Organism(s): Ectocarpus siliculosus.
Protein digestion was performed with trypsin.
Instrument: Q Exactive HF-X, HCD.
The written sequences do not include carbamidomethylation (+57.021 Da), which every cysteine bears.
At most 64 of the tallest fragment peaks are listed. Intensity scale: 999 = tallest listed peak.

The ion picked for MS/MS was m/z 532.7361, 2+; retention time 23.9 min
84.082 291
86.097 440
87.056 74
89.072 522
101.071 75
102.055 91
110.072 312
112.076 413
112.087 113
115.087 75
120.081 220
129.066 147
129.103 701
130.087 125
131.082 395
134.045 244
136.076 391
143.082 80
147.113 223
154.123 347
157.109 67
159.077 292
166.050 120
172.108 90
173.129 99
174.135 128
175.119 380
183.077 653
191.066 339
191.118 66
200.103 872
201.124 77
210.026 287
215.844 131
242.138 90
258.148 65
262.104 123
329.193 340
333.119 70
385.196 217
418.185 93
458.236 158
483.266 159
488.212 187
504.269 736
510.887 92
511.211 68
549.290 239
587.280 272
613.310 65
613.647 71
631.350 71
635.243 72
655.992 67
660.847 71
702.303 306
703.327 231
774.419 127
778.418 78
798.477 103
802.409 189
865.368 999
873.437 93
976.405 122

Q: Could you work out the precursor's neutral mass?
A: From (m/z − 1.00728) × 2 we get 1063.458 Da.

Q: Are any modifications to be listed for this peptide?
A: Negative.

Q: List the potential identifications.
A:
1. AQYDEEGPR | 0.99

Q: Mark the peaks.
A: y(1) 175.12 | y(3) 329.19 | y(4) 458.24 | y(5) 587.28 | y(6) 702.30 | y(7) 865.37 | b(2) 200.10 | y(1)-H2O 157.11 | y(8)-NH3 976.41 | y(8)-H2O²⁺ 488.21 | b(2)-NH3 183.08 | a(2) 172.11 | imm. Q 101.07 | imm. E 102.06 | imm. R-NH3 112.09 | imm. Y 136.08

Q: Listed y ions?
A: y1, y3, y4, y5, y6 and y7.

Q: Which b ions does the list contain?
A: b2.